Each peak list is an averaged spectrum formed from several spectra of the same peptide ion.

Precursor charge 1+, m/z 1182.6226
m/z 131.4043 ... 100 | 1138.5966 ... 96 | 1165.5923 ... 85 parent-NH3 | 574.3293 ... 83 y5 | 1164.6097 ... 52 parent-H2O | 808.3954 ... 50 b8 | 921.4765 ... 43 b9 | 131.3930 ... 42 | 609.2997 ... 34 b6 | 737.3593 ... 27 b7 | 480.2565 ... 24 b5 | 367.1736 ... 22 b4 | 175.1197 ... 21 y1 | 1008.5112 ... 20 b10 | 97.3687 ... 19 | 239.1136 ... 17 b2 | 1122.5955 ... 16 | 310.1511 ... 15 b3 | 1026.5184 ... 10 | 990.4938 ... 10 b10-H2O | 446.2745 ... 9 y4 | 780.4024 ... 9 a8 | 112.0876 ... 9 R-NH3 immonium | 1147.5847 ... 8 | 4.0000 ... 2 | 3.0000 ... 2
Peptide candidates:
1) THAGIEQAISR (confident, 99%)
Elemental formula: C49H83N17O17
Calculated mass: 1181.6153 Da
Backbone bonds with an ion: 9 of 10
From protein: Isocitrate lyase (aceA, P0A9G6)
Residues: 265-275
Organism: Escherichia coli

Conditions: The sample originates from Escherichia coli. Peptide fragmentation: HCD.